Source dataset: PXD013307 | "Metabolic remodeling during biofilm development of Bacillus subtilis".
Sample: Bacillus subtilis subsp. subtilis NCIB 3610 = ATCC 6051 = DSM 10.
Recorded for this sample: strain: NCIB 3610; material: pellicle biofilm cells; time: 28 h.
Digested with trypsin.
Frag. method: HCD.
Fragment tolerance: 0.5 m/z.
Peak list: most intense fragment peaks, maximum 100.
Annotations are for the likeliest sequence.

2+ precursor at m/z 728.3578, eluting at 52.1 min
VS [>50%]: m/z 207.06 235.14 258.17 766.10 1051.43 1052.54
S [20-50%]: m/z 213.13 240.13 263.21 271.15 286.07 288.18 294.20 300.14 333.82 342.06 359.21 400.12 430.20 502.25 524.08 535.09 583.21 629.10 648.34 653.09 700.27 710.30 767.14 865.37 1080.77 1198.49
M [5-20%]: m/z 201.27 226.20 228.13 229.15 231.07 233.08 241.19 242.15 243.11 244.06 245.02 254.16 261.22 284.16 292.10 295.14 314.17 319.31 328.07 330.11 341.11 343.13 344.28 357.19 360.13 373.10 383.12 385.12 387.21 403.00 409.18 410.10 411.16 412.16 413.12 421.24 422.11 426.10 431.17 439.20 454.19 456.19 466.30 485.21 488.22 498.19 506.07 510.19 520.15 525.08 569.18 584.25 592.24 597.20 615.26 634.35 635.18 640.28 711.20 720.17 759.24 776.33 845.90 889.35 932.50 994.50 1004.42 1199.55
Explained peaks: 1051.43 y9; 766.10 y6; 1052.54 y9 isotope; 258.17 b3; 865.37 y7; 653.09 y5; 294.20 y2; 524.08 y4; 240.13 b3-H2O; 1198.49 y10; 767.14 y6 isotope; 409.18 y3; 525.08 y4 isotope; 387.21 b4-H2O; 932.50 b9; 1199.55 y10 isotope; 994.50 y8
Top hit: AVSFGEVLQ[Deamidated]DDFK
Conf.: confident
Close rivals: none
PTMs: deamidation on Q9
Theoretical neutral mass: 1454.6929 Da
Explained intensity: 28%
Cleavages seen: 9 of 12
Protein's organism: Bacillus subtilis
Observed mass: 1454.701 Da
Residues the ladder does not order: A1-S3, F12-K13